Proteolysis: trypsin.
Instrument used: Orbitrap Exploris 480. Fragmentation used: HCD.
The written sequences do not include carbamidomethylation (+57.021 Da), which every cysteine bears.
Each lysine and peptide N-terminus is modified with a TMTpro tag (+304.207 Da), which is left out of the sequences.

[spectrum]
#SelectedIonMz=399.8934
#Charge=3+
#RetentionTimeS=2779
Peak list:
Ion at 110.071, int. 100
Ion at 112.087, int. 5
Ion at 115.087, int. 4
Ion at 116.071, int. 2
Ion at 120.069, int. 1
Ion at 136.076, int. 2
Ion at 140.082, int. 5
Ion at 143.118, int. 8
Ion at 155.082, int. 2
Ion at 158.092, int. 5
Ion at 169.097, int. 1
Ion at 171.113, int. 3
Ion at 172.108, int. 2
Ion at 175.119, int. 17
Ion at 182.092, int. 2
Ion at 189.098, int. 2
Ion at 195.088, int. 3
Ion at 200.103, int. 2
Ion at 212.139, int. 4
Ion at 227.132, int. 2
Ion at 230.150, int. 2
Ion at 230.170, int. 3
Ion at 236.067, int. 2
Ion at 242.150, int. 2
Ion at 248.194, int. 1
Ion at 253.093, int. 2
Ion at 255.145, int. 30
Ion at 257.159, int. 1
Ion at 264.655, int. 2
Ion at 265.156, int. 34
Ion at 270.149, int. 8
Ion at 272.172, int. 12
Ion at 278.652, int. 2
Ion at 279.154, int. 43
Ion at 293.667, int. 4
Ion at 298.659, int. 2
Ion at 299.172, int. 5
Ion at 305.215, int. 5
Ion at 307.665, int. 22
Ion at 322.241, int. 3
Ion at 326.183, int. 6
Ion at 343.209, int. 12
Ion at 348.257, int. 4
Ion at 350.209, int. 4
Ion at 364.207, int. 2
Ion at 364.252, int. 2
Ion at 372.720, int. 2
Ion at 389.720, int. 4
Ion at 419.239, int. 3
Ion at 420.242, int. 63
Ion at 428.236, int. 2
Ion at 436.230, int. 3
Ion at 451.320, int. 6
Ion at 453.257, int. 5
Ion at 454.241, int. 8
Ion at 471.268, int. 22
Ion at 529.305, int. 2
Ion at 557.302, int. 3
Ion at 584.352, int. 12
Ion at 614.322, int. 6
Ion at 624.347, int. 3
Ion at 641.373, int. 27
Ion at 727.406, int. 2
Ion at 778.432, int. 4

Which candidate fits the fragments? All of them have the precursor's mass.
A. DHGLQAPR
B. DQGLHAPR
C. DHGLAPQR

DHGLQAPR, candidate A.

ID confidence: confident
Ions assigned: 110.071 [Imm-H], 112.087 [Imm-R-NH3], 143.118 [internal-GL-CO], 158.092 [y1-NH3], 169.097 [internal-AP], 171.113 [internal-GL], 172.108 [y3^2], 175.119 [y1], 195.088 [internal-HG], 200.103 [internal-QA], 242.150 [internal-LQ], 255.145 [y2-NH3], 270.149 [b2-H2O^2], 272.172 [y2], 279.154 [b2^2], 298.659 [b3-H2O^2], 299.172 [internal-GLQ], 305.215 [whole tag], 307.665 [b3^2], 326.183 [y3-NH3], 343.209 [y3], 364.207 [b4^2], 389.720 [y7^2], 420.242 [b1], 428.236 [b5^2], 436.230 [internal-HGLQ], 453.257 [y4-H2O], 454.241 [y4-NH3], 471.268 [y4], 529.305 [a2], 557.302 [b2], 584.352 [y5], 614.322 [b3], 624.347 [y6-NH3], 641.373 [y6], 727.406 [b4], 778.432 [y7]